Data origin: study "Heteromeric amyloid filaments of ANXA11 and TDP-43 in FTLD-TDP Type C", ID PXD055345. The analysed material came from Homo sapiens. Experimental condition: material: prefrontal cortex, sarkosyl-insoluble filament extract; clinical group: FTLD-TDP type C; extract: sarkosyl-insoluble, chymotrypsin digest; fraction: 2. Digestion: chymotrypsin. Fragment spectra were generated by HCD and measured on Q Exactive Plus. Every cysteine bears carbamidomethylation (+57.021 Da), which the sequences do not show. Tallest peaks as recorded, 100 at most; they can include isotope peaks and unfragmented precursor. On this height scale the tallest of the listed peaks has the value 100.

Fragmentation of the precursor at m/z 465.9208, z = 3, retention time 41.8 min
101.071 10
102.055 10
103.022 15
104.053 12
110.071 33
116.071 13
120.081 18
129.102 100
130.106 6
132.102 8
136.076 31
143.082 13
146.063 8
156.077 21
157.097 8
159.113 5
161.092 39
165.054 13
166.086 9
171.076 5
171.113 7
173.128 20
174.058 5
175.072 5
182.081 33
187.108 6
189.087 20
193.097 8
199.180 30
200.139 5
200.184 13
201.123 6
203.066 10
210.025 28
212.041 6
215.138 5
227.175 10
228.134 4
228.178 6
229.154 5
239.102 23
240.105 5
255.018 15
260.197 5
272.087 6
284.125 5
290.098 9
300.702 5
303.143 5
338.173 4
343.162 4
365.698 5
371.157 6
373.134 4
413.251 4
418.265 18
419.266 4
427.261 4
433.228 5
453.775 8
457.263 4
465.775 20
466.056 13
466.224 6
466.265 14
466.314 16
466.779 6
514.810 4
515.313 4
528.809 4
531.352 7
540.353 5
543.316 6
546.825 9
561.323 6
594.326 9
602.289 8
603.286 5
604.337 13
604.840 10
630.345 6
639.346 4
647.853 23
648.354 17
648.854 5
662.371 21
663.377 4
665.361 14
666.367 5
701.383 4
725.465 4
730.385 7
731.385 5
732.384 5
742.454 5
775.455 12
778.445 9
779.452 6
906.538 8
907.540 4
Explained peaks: a2 161.092, y1 182.081, imm(Y) 136.076, y12^2 647.853, y2 239.102, b2 189.087, y12^2 isotope 648.354, y6 665.361, y11^2 604.337, imm(Q) 101.071, y11^2 isotope 604.840, y5 594.326, y7 778.445, y10^2 546.825, internal-SDS 290.098, y8 906.538, y8^2 453.775, internal-SDS-H2O 272.087, y7 isotope 779.452, b2-H2O 171.076, y12^2 2nd isotope 648.854, y2 isotope 240.105, y6 isotope 666.367, y3 338.173, y8 isotope 907.540, y12-NH3^2 639.346, internal-KQVG 413.251, b4-H2O 373.134
Candidate: TSDSVKLAKQVGY
Confidence: confident, 99%
Elemental formula: C61H102N16O21
Calculated monoisotopic mass: 1394.7405 Da
Precursor mass error: +0.0 ppm
Matched intensity: 31%
Bond coverage: 10 of 12
Protein match: Pyruvate carboxylase, mitochondrial (PC, P11498)
Position in protein: 292-304
Observed mass: 1394.741 Da
Stretches of unproven order: S4-V5, K9-Q10